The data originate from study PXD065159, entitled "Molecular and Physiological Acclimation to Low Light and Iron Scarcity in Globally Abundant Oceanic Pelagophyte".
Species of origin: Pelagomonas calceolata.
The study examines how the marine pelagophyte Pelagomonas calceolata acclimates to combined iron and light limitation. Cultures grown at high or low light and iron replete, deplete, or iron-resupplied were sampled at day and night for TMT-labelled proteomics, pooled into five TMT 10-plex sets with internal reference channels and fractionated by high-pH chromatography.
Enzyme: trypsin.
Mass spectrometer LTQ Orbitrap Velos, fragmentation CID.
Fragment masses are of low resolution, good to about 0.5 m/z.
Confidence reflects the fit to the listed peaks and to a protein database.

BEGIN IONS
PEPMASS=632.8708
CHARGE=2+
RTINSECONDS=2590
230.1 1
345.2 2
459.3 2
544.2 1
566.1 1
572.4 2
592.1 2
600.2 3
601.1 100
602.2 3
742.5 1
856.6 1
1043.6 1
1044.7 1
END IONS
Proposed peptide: [+229.1629]-DGGLGLM[+15.9949]K[+229.1629]
Chance of being right: 90%
PTMs: a TMT 6/10/11-plex tag on the N-terminus, oxidation on M7 and a TMT 6/10/11-plex tag on K8 | Chemical formula: C49[13C]8H99N11[15N]2O16S | Calculated mass: 1263.7263 Da | Matched intensity: 5% | Cleavages seen: 4 of 7 | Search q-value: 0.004 | From protein: Thioredoxin domain-containing protein (PECAL_3P27390, A0A8J2SHJ8) | Position in protein: 429-436 | Neutral mass: 1263.727 Da | Stretches of unproven order: G5-L6, M7-K8
Labelled peaks: b4 572.4, b1 345.2, b3 459.3, b6 742.5